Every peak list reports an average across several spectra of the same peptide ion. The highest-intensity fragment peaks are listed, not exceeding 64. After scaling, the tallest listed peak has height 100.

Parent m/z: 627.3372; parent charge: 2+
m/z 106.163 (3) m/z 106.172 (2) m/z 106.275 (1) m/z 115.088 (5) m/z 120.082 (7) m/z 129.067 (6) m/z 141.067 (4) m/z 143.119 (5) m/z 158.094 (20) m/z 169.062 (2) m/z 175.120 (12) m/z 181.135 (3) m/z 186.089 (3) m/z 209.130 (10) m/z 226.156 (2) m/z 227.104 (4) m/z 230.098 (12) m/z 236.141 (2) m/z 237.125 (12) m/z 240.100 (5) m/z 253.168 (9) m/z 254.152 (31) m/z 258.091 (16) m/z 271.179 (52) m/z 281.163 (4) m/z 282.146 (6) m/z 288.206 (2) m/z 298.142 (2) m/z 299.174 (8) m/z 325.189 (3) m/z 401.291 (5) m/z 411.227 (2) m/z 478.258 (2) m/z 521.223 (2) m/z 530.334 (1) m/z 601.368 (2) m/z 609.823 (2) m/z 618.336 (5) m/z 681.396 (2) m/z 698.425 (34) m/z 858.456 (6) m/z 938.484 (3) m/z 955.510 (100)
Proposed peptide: (+57.02)-QLPC(+57.02)PAELLR - 0.99
Modified residues: carbamidomethylation on the N-terminus and carbamidomethylation on C4
Elemental formula: C54H92N16O16S
Calculated monoisotopic mass: 1252.6598 Da
Intensity explained: 72%
Bond coverage: 9 of 9
Protein: Tryptophanase (tnaA, P0A853)
Location: 410-419
Species: Escherichia coli
Stretches of unproven order: none
What each peak is: y1 at 175.12; y2 at 288.21; y3 at 401.29; y4 at 530.33; y5 at 601.37; y6 at 698.43; y7 at 858.46; y8 at 955.51; y8(2+) at 478.26; b1 at 186.09; b2 at 299.17; y6-NH3 at 681.40; y8-NH3 at 938.48; b2-H2O at 281.16; b2-NH3 at 282.15; a1 at 158.09; a2 at 271.18; parent-H2O(2+) at 618.34; internal PC(+57.02)-CO at 230.10; internal PC(+57.02) at 258.09; internal PAE at 298.14; internal PAEL at 411.23

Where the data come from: Organism(s): Escherichia coli. Fragmentation by HCD.